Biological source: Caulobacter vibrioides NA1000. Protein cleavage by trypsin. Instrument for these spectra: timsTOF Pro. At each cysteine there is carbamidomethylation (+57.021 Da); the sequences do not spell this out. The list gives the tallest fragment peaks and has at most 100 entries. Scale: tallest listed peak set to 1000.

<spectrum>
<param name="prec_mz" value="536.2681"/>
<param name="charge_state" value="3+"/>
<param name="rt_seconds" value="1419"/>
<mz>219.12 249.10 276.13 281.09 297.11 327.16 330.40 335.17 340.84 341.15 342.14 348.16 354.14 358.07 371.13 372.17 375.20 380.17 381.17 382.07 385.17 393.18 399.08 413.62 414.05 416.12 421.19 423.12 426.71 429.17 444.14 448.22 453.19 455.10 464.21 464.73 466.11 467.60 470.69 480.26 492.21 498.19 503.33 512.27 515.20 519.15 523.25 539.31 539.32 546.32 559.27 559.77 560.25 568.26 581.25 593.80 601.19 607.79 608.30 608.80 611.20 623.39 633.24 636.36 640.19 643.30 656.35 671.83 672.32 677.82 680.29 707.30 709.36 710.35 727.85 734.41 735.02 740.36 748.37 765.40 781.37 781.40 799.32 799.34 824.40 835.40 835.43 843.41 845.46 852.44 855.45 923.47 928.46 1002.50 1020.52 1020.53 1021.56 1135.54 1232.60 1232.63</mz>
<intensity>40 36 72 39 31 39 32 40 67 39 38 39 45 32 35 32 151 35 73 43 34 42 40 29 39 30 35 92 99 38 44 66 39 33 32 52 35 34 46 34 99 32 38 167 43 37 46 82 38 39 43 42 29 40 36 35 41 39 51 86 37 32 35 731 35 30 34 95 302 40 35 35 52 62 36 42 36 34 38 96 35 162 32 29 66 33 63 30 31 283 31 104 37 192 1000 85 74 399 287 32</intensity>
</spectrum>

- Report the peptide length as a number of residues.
  It contains 14 residues.

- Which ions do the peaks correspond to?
  y4 = 539.31, y5 +P = 636.36, y6 +E = 765.40, y7 +S = 852.44, y7^2+ = 426.71, y8 +A = 923.47, y9 +P = 1020.52, y10 +D = 1135.54, y11 +P = 1232.60, b3 +VFQ = 375.20, y6-NH3 = 748.37, y7-NH3 = 835.40, y9-H2O = 1002.50, y10-H2O^2+ = 559.27, y10-NH3^2+ = 559.77, y11-H2O^2+ = 607.79, y11-NH3^2+ = 608.30, y12-H2O^2+ = 671.83, y12-NH3^2+ = 672.32, b8-H2O = 824.40, internal QPD = 341.15, internal PASE = 385.17

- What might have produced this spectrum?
  VFQPDPASEPNIHR
Confidence in the match: 99%

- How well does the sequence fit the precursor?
  Calculated m/z 536.2706 implies an error of -4.7 ppm.

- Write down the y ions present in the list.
  y4, y5, y6, y7, y8, y9, y10 and y11.

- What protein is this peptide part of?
  DnaJ-like protein djlA (CCNA_02218, A0A0H3C8I2), residues 63 to 76.

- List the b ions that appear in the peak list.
  b3.